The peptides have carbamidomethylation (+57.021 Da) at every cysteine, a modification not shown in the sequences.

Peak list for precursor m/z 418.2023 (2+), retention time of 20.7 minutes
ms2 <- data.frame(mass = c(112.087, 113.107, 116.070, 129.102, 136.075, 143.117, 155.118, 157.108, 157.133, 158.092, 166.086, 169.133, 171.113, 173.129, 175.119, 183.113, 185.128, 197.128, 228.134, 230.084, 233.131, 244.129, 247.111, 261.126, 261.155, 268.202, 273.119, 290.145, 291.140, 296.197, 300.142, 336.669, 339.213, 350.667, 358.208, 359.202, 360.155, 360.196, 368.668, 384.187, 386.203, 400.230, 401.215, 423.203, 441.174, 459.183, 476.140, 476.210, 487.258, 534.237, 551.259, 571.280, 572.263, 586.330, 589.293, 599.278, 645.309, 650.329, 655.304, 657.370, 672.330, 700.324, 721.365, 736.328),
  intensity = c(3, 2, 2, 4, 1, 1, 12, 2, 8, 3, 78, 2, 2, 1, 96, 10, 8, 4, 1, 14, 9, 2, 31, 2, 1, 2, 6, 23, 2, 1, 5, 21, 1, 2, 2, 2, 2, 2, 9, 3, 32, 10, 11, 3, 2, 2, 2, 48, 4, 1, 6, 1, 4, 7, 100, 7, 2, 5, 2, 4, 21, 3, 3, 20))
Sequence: VM[+15.9949]LGEDR
Chance of being right: 99%
Mass error: -0.6 ppm | Share of listed intensity explained: 66% | Source protein: Haloacid dehalogenase-like hydrolase domain-containing protein (AXG93_2884s1140, A0A176WM60) | Protein positions: 244-250
Assigned peaks:
112.087,Imm-R-NH3
143.117,internal-LG-CO
157.108,y(1)-H2O
158.092,y(1)-NH3
171.113,internal-LG
175.119,y(1)
183.113,b(2)-CH4SO
233.131,internal-M[+15.9949]L-CO
247.111,b(2)
261.126,internal-M[+15.9949]L
273.119,y(2)-NH3
290.145,y(2)
296.197,b(3)-CH4SO
336.669,y(6)-CH4SO^2
360.155,y(6)-NH3^2
360.196,b(3)
368.668,y(6)^2
386.203,precursor-CH4SO^2
459.183,y(4)-NH3
476.210,y(4)
571.280,y(5)-H2O
572.263,y(5)-NH3
589.293,y(5)
672.330,y(6)-CH4SO
736.328,y(6)

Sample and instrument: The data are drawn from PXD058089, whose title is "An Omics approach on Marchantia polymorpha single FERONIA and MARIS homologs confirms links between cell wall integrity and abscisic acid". Source organism: Marchantia polymorpha. Conditions of this sample: run type: fraction series; material: thallus with rhizoids; pooled conditions: Tak-1, Tak-2, Mpfer-1, Mpmri-1; extract: strong cation exchange fractionation; fraction: SCX fraction 6. Proteins were digested with trypsin. Fragment spectra were generated by HCD and measured on Q Exactive Plus.